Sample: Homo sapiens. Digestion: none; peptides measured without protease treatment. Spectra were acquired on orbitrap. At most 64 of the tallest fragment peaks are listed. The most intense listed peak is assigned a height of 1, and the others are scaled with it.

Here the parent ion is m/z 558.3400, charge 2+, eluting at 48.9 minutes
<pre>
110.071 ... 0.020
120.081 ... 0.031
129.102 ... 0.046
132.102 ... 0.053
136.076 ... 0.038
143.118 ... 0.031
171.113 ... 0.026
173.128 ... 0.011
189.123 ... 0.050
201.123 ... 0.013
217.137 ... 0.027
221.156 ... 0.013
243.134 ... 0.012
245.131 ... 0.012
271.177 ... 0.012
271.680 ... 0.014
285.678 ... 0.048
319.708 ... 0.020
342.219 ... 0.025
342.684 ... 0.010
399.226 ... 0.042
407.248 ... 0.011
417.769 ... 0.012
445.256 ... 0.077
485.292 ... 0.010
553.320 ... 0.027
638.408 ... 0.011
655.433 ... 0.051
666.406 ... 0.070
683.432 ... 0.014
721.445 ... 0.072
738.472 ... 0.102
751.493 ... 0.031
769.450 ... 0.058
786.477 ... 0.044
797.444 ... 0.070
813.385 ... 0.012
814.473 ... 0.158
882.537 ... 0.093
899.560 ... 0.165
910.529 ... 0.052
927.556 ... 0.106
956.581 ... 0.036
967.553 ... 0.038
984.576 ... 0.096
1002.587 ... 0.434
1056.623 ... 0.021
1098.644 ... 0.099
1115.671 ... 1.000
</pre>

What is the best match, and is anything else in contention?
RRKEIMLGL, probability 0.99

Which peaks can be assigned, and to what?
y1+ (132.102) | y2+ (189.123) | b4++ (285.678) | b5+ (683.432) | b5++ (342.219) | b6+ (814.473) | b7+ (927.556) | b8+ (984.576) | y2-H2O+ (171.113) | b4-NH3+ (553.320) | b5-NH3+ (666.406) | b6-NH3+ (797.444) | b6-NH3++ (399.226) | b7-NH3+ (910.529) | b8-NH3+ (967.553) | a5+ (655.433) | a6+ (786.477) | a7+ (899.560) | a8+ (956.581) | precursor+ (1115.671)